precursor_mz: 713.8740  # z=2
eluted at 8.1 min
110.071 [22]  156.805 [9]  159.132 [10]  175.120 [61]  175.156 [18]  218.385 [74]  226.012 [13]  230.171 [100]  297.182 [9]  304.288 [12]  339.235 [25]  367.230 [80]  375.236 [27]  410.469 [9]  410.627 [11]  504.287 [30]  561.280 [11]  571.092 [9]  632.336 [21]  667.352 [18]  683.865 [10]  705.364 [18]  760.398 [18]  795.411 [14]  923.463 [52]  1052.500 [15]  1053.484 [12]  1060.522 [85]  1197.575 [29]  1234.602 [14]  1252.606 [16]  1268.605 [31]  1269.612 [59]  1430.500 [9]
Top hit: [TMT6plex]-HHYQAGESLR
P(correct): 99%
Elemental formula: C59[13C]4H96N19[15N]O18; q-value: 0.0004; Source protein: Seizure 6-like protein 2 (Sez6l2, A6I9J3); Taxon: Rattus norvegicus; Order taken from the database: A5-G6, S8-L9
Peak identities: 230.171 tag ion | 1060.522 y9 | 367.230 b1 | 175.120 y1 | 923.463 b6 | 504.287 b2 | 375.236 y3 | 339.235 a1 | 110.071 imm(H) | 632.336 y6 | 667.352 b3 | 760.398 y7 | 705.364 precursor-NH3++ | 1052.500 b7 | 1234.602 b9-H2O | 795.411 b4 | 561.280 b8-H2O++

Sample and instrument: The origin of the sample is Rattus norvegicus. Sample details: material: adenohypophysis; multiplexed conditions: negative control and GnRH (gonadorelin) treated. Digestion enzyme: trypsin. Acquired on Q Exactive HF with HCD.